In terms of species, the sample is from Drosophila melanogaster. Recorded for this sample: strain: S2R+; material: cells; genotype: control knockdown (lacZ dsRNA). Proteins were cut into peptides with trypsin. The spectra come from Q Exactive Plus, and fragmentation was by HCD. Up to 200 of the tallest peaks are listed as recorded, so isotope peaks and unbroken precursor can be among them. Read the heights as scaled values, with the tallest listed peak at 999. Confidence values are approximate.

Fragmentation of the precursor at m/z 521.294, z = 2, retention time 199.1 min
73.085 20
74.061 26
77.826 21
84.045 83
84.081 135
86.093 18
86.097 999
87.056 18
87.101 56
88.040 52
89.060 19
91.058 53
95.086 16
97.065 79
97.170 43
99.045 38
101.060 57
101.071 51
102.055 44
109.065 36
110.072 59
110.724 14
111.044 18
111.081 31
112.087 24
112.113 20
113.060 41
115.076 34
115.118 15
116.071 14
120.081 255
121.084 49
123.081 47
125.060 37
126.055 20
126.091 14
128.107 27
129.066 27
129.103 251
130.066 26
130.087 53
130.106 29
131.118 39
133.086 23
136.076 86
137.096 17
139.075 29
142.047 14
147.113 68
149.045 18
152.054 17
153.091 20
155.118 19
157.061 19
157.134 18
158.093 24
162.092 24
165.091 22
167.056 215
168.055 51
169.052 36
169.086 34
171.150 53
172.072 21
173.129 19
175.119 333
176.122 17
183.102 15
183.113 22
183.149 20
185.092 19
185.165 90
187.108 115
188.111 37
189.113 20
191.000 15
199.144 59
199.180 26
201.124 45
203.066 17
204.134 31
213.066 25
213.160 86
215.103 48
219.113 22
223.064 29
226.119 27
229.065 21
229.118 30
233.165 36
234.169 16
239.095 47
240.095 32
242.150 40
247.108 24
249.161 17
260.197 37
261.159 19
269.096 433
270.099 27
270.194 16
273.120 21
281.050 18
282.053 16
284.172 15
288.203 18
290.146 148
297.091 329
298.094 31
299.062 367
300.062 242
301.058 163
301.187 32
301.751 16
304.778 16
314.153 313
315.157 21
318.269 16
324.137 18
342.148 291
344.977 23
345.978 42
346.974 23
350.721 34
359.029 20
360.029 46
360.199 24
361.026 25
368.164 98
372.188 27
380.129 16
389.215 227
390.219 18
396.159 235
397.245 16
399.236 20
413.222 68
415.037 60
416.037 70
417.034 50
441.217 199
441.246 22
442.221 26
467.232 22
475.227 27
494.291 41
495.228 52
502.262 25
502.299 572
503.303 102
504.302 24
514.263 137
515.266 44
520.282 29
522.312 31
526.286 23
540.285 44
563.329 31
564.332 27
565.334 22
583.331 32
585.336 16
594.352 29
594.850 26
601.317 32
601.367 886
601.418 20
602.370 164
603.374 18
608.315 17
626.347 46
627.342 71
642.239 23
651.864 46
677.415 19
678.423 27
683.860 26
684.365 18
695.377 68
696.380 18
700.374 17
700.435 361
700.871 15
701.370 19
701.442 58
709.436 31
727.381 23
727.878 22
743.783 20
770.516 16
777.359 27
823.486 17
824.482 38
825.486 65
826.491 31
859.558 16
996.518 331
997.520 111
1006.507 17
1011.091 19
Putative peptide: C(+125.05)LVVLVDR (prob. 0.99)
Elemental formula: C46H80N12O13S
Calculated monoisotopic mass: 1040.5689 Da
Cleavages seen: 6 of 7
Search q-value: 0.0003
Protein's organism: Drosophila melanogaster
Measured neutral mass: 1040.573 Da
Stretches of unproven order: C1-L2
Annotation:
| m/z | ion |
|---|---|
| 175.119 | y1 |
| 290.146 | y2 |
| 389.215 | y3 |
| 502.299 | y4 |
| 601.367 | y5 |
| 301.187 | y5++ |
| 700.435 | y6 |
| 350.721 | y6++ |
| 342.148 | b2 |
| 441.217 | b3 |
| 540.285 | b4 |
| 158.093 | y1-NH3 |
| 273.120 | y2-NH3 |
| 372.188 | y3-NH3 |
| 324.137 | b2-H2O |
| 314.153 | a2 |
| 413.222 | a3 |
| 171.150 | int. VV-CO |
| 185.165 | int. LV-CO |
| 187.108 | int. VD-CO |
| 199.144 | int. VV |
| 213.160 | int. LV |
| 215.103 | int. VD |
| 86.097 | L/I immonium |
| 88.040 | D immonium |
| 112.087 | R-NH3 immonium |
| 87.101 | L/I immonium isotope |
| 176.122 | y1 isotope |
| 188.111 | int. VD-CO isotope |
| 315.157 | a2 isotope |
| 390.219 | y3 isotope |
| 442.221 | b3 isotope |
| 503.303 | y4 isotope |
| 504.302 | y4 2nd isotope |
| 602.370 | y5 isotope |
| 603.374 | y5 2nd isotope |
| 701.442 | y6 isotope |